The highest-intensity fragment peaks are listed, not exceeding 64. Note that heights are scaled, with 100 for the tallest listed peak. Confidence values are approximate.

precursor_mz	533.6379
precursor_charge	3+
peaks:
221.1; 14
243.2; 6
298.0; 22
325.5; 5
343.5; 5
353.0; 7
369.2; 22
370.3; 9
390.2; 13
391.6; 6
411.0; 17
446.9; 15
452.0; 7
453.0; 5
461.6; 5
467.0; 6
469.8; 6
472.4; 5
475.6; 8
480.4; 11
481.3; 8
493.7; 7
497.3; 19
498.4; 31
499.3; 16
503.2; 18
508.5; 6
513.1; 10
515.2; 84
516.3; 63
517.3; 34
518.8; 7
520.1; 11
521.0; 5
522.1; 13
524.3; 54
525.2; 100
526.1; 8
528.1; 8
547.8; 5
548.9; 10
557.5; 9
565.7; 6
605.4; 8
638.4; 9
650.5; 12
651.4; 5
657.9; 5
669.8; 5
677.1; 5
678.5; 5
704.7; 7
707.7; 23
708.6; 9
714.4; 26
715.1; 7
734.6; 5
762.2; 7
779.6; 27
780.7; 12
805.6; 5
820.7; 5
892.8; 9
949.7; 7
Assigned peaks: {"390.2": "y_3 +QDK", "650.5": "y_5 +FL", "779.6": "y_6 +E", "892.8": "y_7 +L", "446.9": "y_7++", "497.3": "b_4", "298.0": "b_5++ +P", "707.7": "b_6 +L", "820.7": "b_7 +L", "411.0": "b_7++", "949.7": "b_8 +E", "475.6": "b_8++", "548.9": "b_9++ +F", "605.4": "b_10++ +L", "503.2": "y_4 or y_8++", "528.1": "precursor-H2O+++", "651.4": "y_5 iso1", "708.6": "b_6 iso1", "780.7": "y_6 iso1"}
Possible peptides:
  HLVFPLLEFLQDK: 99%
Elemental formula: C78H119N17O19
Share of listed intensity explained: 26%
Backbone bonds with an ion: 7 of 12
Protein match: Eukaryotic translation initiation factor 3 subunit E (SELMODRAFT_269977, D8TAX5)
Species: Selaginella moellendorffii
Measured neutral mass: 1597.892 Da
Stretches of unproven order: H1-F4, Q11-K13

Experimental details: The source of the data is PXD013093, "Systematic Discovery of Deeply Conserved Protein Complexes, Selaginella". This sample is of Selaginella moellendorffii origin. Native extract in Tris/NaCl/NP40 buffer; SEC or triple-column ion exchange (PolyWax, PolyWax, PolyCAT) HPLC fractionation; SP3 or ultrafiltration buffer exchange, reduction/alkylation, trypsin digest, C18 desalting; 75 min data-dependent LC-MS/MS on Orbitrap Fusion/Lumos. Experimental condition: run type: fraction series; material: green tissue; extract: native protein extract, size exclusion chromatography; fraction: SEC fraction 05. Enzyme: trypsin. MS used: Orbitrap Fusion Lumos. Expect fragment mass errors of up to 0.5 m/z.